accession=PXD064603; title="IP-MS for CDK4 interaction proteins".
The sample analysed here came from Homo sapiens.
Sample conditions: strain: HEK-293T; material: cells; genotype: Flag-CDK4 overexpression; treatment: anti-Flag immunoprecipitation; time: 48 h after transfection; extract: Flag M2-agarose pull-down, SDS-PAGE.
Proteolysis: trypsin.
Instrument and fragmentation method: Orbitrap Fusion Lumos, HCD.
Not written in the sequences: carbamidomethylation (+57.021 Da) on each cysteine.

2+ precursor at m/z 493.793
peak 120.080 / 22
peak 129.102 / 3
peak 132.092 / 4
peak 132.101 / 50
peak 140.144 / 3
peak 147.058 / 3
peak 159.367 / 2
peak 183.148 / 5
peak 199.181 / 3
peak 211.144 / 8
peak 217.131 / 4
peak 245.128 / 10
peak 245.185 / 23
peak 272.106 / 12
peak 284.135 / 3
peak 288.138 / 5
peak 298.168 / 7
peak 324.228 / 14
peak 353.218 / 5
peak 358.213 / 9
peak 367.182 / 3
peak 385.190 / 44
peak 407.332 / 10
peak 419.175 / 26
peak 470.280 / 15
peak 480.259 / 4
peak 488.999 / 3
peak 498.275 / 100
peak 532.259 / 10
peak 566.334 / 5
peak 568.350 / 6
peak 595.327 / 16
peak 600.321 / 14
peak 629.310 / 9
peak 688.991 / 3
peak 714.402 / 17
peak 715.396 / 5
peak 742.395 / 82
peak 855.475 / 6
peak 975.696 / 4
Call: [Carbamyl]-MPIIPFLL
Estimated probability: 85%
Bonds covered: 6 of 7
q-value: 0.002
Protein: Very-long-chain enoyl-CoA reductase (TECR, Q9NZ01)
Location: 301-308
Taxon: Homo sapiens
Residues the ladder does not order: M1-P2
Explained peaks:
  120.08 immonium F
  132.10 y1
  147.06 a1
  183.15 int(PI-28)
  211.14 int(PI)
  217.13 int(PF-28)
  245.13 int(PF)
  245.19 y2
  272.11 b2
  324.23 int(PII)
  358.21 int(IPF)
  367.18 b3-18
  385.19 b3
  470.28 a4
  480.26 b4-18
  498.28 b4
  568.35 int(PIIPF)
  595.33 b5
  714.40 a6
  742.40 b6
  855.48 b7